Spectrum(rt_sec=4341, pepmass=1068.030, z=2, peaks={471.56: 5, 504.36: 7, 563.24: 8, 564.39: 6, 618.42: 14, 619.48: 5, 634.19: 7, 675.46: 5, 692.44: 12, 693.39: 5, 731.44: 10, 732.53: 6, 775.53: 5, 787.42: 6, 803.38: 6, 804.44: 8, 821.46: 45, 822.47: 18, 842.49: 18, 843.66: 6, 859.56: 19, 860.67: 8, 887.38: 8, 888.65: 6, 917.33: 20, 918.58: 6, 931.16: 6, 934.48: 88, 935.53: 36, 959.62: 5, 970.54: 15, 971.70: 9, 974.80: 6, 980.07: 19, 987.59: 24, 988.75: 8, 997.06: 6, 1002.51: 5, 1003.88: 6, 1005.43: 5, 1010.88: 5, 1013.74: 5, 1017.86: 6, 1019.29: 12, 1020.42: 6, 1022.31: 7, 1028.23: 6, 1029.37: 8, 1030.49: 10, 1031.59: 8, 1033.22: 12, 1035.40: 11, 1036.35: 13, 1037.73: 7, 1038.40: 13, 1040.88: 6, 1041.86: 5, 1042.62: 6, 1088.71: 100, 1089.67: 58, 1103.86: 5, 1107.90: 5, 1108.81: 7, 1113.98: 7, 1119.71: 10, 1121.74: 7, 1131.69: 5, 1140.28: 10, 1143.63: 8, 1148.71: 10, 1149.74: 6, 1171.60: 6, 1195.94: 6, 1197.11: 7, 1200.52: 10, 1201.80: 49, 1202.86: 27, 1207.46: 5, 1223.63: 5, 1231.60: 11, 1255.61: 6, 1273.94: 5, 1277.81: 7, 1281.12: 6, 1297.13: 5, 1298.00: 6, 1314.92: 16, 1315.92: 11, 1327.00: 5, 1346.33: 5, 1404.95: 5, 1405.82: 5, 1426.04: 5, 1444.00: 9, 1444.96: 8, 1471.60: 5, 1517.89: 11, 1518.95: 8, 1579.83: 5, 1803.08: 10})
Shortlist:
1) (+57.02)-YLNDEELITQQLNDLEK [low]
2) YLND(+57.02)EELITQQLNDLEK [very low]
The fragments leave the site open.
Neutral mass: 2134.045 Da
What each peak is (top candidate): {"y(4)": 504.36, "b(4)": 563.24, "y(5)": 618.42, "y(5) 13C": 619.48, "b(5)-NH3": 675.46, "b(5)": 692.44, "b(5) 13C": 693.39, "y(6)": 731.44, "y(6) 13C": 732.53, "b(6)-H2O": 803.38, "b(6)-NH3": 804.44, "b(6)": 821.46, "b(6) 13C": 822.47, "y(7)-NH3": 842.49, "y(7)-NH3 13C": 843.66, "y(7)": 859.56, "y(7) 13C": 860.67, "b(7)": 934.48, "b(7) 13C": 935.53, "y(8)-NH3": 970.54, "y(8)-NH3 13C": 971.70, "y(8)": 987.59, "y(8) 13C": 988.75, "y(9)": 1088.71, "y(9) 13C": 1089.67, "b(9)-NH3": 1131.69, "b(9)": 1148.71, "b(9) 13C": 1149.74, "y(10)": 1201.80, "y(10) 13C": 1202.86, "y(11)": 1314.92, "y(11) 13C": 1315.92, "y(12)": 1444.00, "y(12) 13C": 1444.96, "b(12)": 1517.89, "b(12) 13C": 1518.95}

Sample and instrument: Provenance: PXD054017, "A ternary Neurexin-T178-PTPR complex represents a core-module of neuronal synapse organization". Organisms in this study: Mus musculus and Rattus norvegicus. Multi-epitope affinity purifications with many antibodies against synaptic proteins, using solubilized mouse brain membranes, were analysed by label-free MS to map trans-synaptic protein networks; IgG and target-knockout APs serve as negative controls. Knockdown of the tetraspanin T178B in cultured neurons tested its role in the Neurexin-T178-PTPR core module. The sample: material: brain membrane fraction; treatment: affinity purification with anti-RTN4R; method: Orbitrap Elite, CID top10. Protease for the digest: trypsin. The fragment scans are low resolution (about ±0.5 m/z).